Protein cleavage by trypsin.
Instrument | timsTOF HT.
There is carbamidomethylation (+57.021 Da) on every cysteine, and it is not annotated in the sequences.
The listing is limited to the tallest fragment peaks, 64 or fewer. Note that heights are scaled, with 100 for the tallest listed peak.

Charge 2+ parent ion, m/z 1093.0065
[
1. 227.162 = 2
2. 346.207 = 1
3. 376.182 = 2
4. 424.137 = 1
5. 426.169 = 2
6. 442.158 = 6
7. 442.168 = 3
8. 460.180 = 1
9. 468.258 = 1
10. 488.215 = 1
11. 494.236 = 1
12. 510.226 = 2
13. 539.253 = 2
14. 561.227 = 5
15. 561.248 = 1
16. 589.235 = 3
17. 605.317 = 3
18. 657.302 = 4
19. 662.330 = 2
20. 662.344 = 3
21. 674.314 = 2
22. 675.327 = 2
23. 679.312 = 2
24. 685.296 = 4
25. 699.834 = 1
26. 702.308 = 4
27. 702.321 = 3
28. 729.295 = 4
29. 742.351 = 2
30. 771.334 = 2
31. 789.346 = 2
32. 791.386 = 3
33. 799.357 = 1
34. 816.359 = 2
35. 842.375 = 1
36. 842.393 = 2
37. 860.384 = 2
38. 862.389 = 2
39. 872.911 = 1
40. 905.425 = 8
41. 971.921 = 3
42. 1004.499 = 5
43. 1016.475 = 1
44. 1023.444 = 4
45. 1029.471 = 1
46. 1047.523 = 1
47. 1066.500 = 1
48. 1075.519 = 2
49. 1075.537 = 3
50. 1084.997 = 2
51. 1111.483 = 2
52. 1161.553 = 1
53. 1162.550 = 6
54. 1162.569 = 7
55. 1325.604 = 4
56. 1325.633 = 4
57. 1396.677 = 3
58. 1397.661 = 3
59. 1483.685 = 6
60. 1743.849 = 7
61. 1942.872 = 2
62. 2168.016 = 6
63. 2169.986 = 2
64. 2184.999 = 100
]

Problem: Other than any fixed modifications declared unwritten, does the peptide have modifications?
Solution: Yes: deamidation on Q13.

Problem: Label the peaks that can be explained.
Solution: 2184.999 is p, 905.425 is y8, 1162.569 is y11, 1743.849 is y16, 442.158 is b3, 1483.685 is y14, 1004.499 is y9, 1023.444 is b8, 1325.633 is y12, 702.308 is b5, 1396.677 is y13, 1075.537 is y10, 791.386 is y7, 662.344 is y6, 605.317 is y5, 589.235 is b4, 426.169 is int. YDF, 539.253 is int. YDFL, 742.351 is y14^2+, 771.334 is b6-H2O, 860.384 is b7, 789.346 is b6, 468.258 is y4, 842.375 is b7-H2O, 494.236 is y9-NH3^2+

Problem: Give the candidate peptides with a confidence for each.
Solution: YYDFLSAYSAVNQ[+0.9840]GHSHPK - 95%